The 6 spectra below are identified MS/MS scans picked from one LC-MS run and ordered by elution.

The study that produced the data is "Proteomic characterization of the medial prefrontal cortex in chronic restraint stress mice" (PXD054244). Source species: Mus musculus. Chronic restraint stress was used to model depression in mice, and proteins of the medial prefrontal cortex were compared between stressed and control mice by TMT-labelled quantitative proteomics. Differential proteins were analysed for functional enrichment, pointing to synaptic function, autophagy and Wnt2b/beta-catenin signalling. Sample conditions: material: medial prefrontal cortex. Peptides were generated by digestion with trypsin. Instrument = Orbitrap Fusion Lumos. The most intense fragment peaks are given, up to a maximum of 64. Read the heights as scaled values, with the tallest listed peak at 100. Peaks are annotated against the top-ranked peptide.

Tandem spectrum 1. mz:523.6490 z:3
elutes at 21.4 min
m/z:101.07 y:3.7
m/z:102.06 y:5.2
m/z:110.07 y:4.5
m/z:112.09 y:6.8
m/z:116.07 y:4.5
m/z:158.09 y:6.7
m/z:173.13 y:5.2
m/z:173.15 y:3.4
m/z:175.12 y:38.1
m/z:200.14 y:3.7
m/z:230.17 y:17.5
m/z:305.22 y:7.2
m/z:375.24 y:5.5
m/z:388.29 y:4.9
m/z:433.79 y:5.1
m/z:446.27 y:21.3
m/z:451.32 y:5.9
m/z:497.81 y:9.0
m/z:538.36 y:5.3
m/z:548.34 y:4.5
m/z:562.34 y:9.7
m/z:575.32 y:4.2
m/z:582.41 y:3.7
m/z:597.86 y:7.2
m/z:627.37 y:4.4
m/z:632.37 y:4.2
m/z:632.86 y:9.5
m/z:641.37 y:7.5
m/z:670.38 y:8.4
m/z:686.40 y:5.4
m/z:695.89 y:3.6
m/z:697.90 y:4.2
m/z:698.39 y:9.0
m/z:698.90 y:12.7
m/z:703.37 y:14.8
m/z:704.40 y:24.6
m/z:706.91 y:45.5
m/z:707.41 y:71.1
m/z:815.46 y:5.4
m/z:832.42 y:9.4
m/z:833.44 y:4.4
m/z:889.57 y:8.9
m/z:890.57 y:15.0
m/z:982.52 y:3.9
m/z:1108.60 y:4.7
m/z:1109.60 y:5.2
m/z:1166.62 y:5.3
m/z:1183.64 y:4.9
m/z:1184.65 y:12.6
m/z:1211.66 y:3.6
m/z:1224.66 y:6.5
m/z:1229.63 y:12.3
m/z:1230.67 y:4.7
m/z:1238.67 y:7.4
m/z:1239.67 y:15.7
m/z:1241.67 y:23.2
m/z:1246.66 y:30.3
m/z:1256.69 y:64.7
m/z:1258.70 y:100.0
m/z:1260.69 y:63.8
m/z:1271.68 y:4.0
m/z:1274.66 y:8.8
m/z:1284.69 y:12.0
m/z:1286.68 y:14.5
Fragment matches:
| m/z | ion |
|---|---|
| 175.12 | y1 |
| 375.24 | y3 |
| 446.27 | y4 |
| 575.32 | y5 |
| 703.37 | y6 |
| 832.42 | y7 |
| 433.79 | b2++ |
| 497.81 | b3++ |
| 562.34 | b4++ |
| 597.86 | b5++ |
| 641.37 | b6++ |
| 697.90 | b7++ |
| 158.09 | y1-NH3 |
| 632.37 | b6-H2O++ |
| 632.86 | b6-NH3++ |
| 101.07 | immonium Q |
| 102.06 | immonium E |
| 112.09 | immonium R-NH3 |
| 305.22 | tag ion |
Proposed sequence: (tmtpro)-K(tmtpro)EQEASLR
Assignment confidence: 99%
PTMs: a TMTpro tag on the N-terminus and a TMTpro tag on K1

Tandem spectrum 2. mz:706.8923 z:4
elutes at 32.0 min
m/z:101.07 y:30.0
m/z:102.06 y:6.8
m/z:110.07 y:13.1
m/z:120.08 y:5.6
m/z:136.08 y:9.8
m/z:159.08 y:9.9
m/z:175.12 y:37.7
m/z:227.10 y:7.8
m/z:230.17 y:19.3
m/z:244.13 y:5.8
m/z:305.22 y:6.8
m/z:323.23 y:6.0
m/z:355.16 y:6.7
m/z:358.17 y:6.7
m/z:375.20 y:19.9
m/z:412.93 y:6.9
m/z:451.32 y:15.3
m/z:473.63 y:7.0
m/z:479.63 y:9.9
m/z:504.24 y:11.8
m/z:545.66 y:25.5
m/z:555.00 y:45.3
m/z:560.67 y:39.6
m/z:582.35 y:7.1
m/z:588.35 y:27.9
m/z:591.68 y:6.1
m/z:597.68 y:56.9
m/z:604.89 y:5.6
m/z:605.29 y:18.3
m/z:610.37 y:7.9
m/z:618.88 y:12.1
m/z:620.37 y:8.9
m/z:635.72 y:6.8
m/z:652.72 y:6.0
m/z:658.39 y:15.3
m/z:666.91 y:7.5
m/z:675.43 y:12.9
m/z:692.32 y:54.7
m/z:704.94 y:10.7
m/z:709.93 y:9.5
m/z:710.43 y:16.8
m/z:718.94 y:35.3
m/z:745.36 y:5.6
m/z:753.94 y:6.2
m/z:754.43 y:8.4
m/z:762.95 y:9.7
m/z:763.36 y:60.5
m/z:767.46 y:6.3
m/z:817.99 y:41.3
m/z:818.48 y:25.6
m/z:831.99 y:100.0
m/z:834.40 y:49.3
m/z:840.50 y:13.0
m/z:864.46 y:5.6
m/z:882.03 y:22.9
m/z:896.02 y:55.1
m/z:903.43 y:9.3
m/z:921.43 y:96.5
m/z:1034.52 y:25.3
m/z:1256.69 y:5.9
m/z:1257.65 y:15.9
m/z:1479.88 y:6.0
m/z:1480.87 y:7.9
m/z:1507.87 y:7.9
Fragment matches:
| m/z | ion |
|---|---|
| 175.12 | y1 |
| 375.20 | y3 |
| 504.24 | y4 |
| 605.29 | y5 |
| 692.32 | y6 |
| 763.36 | y7 |
| 834.40 | y8 |
| 921.43 | y9 |
| 1034.52 | y10 |
| 618.88 | b5++ |
| 412.93 | b5+++ |
| 675.43 | b6++ |
| 718.94 | b7++ |
| 479.63 | b7+++ |
| 831.99 | b9++ |
| 555.00 | b9+++ |
| 896.02 | b10++ |
| 597.68 | b10+++ |
| 358.17 | y3-NH3 |
| 903.43 | y9-H2O |
| 610.37 | b5-NH3++ |
| 666.91 | b6-NH3++ |
| 709.93 | b7-H2O++ |
| 710.43 | b7-NH3++ |
| 159.08 | internal-SA |
| 227.10 | internal-PE |
| 355.16 | internal-PEQ |
| 101.07 | immonium Q |
| 102.06 | immonium E |
| 305.22 | tag ion |
Proposed sequence: (tmtpro)-K(tmtpro)DRVEISPEQLSAASTEAER
Assignment confidence: 99%
PTMs: a TMTpro tag on the N-terminus and a TMTpro tag on K1

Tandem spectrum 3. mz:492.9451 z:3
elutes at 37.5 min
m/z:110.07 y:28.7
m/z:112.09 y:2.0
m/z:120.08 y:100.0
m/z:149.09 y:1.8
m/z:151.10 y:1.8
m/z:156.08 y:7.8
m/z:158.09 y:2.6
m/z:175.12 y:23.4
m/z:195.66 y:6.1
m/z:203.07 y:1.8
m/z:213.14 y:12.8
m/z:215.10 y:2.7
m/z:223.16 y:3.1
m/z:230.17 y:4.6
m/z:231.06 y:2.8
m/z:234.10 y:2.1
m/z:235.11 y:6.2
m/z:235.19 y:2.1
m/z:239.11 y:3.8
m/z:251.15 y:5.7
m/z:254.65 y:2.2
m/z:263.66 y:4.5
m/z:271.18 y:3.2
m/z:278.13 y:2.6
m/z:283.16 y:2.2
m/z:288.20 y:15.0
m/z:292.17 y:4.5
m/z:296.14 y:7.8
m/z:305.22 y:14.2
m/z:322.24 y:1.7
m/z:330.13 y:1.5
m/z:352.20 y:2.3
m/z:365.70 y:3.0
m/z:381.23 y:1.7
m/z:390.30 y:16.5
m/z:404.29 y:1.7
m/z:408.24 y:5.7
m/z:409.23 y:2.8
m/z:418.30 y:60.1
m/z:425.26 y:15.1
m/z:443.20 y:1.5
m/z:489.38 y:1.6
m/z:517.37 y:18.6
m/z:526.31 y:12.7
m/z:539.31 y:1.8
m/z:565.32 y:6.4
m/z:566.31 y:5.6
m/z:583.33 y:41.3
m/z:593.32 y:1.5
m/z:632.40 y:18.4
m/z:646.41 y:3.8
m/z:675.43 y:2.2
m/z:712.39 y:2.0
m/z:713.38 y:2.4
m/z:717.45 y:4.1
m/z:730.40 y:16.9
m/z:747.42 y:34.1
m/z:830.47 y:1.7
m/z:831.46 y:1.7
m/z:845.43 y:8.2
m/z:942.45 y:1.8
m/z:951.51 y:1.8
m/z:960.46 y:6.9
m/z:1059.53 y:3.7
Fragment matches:
| m/z | ion |
|---|---|
| 175.12 | y1 |
| 288.20 | y2 |
| 425.26 | y3 |
| 213.14 | y3++ |
| 526.31 | y4 |
| 263.66 | y4++ |
| 583.33 | y5 |
| 292.17 | y5++ |
| 730.40 | y6 |
| 365.70 | y6++ |
| 845.43 | y7 |
| 960.46 | y8 |
| 1059.53 | y9 |
| 418.30 | b1 |
| 517.37 | b2 |
| 632.40 | b3 |
| 747.42 | b4 |
| 951.51 | b6 |
| 158.09 | y1-NH3 |
| 271.18 | y2-NH3 |
| 408.24 | y3-NH3 |
| 254.65 | y4-H2O++ |
| 565.32 | y5-H2O |
| 566.31 | y5-NH3 |
| 283.16 | y5-H2O++ |
| 712.39 | y6-H2O |
| 713.38 | y6-NH3 |
| 942.45 | y8-H2O |
| 390.30 | a1 |
| 489.38 | a2 |
| 203.07 | internal-DD-CO |
| 215.10 | internal-VD |
| 223.16 | internal-HL-CO |
| 231.06 | internal-DD |
| 239.11 | internal-TH |
| 251.15 | internal-HL |
| 278.13 | internal-GTH-H2O |
| 296.14 | internal-GTH |
| 330.13 | internal-VDD |
| 352.20 | internal-THL |
| 443.20 | internal-FGTH |
| 110.07 | immonium H |
| 112.09 | immonium R-NH3 |
| 120.08 | immonium F |
| 305.22 | tag ion |
Proposed sequence: (tmtpro)-IVDDFGTHLR
Assignment confidence: 99%
PTMs: a TMTpro tag on the N-terminus

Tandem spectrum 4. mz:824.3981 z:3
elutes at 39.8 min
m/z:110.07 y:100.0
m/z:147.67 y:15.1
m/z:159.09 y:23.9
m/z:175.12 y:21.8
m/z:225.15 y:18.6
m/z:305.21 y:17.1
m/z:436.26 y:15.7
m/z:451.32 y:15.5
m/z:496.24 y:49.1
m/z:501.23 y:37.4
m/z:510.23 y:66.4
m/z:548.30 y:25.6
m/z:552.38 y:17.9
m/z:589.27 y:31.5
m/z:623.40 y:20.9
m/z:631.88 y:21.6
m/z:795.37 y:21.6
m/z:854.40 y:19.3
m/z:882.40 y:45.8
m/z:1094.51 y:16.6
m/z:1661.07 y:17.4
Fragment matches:
| m/z | ion |
|---|---|
| 451.32 | y1 |
| 552.38 | y2 |
| 623.40 | y3 |
| 548.30 | b3 |
| 795.37 | b5 |
| 882.40 | b6 |
| 510.23 | b7++ |
| 501.23 | b7-H2O++ |
| 854.40 | a6 |
| 110.07 | immonium H |
| 159.09 | immonium W |
| 305.21 | tag ion |
Proposed sequence: (tmtpro)-AGDSC(cam)SHWMYFSDATK(tmtpro)
Assignment confidence: 90%
PTMs: a TMTpro tag on the N-terminus, carbamidomethylation on C5 and a TMTpro tag on K16

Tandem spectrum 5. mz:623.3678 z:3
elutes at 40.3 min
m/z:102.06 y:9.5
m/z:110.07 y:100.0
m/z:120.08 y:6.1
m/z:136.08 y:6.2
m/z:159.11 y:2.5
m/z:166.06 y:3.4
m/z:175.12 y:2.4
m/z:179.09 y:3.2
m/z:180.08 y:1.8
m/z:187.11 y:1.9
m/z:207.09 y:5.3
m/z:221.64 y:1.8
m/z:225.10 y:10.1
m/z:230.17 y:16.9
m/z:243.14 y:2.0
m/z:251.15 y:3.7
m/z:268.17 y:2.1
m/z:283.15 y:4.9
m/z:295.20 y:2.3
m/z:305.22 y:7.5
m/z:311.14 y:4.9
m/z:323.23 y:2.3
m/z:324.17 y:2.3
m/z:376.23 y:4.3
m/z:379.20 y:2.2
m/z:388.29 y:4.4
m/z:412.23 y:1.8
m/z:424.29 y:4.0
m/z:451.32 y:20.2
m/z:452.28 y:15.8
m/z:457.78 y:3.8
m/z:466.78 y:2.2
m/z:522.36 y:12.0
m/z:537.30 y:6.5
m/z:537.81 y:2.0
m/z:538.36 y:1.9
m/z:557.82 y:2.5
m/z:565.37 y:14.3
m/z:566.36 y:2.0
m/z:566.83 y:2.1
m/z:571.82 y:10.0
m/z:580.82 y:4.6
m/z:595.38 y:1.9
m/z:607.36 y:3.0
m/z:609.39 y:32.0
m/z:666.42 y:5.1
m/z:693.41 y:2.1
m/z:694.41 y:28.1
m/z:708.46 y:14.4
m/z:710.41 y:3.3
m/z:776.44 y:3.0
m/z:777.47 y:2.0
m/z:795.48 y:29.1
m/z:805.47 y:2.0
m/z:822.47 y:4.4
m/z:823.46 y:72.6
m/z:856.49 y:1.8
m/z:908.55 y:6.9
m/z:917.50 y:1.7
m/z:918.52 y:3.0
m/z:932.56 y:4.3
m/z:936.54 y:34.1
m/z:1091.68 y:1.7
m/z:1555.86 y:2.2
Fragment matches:
| m/z | ion |
|---|---|
| 451.32 | y1 |
| 694.41 | y3 |
| 823.46 | y4 |
| 412.23 | y4++ |
| 936.54 | y5 |
| 932.56 | b5 |
| 466.78 | b5++ |
| 918.52 | y5-H2O |
| 457.78 | b5-H2O++ |
| 102.06 | immonium E |
| 305.22 | tag ion |
Proposed sequence: (tmtpro)-RLQTELENEK(tmtpro)
Assignment confidence: 85%
PTMs: a TMTpro tag on the N-terminus and a TMTpro tag on K10

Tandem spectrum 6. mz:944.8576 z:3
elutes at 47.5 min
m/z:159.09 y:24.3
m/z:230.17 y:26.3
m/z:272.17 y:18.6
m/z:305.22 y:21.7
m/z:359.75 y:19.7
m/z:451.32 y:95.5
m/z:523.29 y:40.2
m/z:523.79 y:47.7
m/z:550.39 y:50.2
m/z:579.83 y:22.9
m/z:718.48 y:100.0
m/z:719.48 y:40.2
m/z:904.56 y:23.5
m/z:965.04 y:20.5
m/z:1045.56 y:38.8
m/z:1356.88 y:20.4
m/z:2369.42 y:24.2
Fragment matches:
| m/z | ion |
|---|---|
| 451.32 | y1 |
| 550.39 | y2 |
| 718.48 | y4 |
| 359.75 | y4++ |
| 904.56 | y5 |
| 1045.56 | b7 |
| 523.29 | b7++ |
| 579.83 | b8++ |
| 159.09 | immonium W |
| 305.22 | tag ion |
| 523.79 | b7++ isotope |
Proposed sequence: (tmtpro)-GSRDPLDIIQQGQTDWPAVK(tmtpro)
Assignment confidence: 90%
PTMs: a TMTpro tag on the N-terminus and a TMTpro tag on K20